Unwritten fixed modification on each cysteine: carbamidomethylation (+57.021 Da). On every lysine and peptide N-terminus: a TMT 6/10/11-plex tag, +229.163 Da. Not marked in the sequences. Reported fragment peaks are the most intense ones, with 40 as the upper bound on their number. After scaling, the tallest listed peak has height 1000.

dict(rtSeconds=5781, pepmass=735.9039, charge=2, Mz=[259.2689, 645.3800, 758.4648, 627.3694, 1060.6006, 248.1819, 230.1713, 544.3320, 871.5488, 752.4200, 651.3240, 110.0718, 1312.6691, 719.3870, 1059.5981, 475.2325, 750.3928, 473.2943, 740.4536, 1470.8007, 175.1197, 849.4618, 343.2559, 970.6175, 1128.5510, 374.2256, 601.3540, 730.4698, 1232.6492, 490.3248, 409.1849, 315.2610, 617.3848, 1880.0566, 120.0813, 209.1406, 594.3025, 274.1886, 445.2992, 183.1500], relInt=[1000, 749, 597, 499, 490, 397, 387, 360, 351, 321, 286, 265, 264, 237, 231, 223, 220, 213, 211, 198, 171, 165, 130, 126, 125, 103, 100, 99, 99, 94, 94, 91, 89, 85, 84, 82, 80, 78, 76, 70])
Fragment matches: 175.1197 = y1 +R, 274.1886 = y2 +V, 719.3870 = y5 +INW(diox), 1128.5510 = y8 +FFD, 343.2559 = b1 +L, 490.3248 = b2 +F, 752.4200 = b4 +FD, 475.2325 = y3-NH3, 315.2610 = a1, 1470.8007 = parent, 120.0813 = Imm-F, 230.1713 = intact tag
Candidate peptides: {"LFFDINW(diox)VR": "90%"}
Mods: dioxidation on W7
Monoisotopic mass: 1469.7870 Da
Share of listed intensity explained: 22%
Bonds covered: 5 of 8
Protein: Aerobic glycerol-3-phosphate dehydrogenase (glpD, P18158)
Location: 506-514
Neutral mass: 1469.793 Da

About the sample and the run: Sample species: Bacillus subtilis PY79. Sample details: strain: PY79; material: mature spores; extract: high pH reversed-phase peptide fraction; fraction: 8. The proteins had been digested by trypsin. Instrument: Orbitrap Fusion.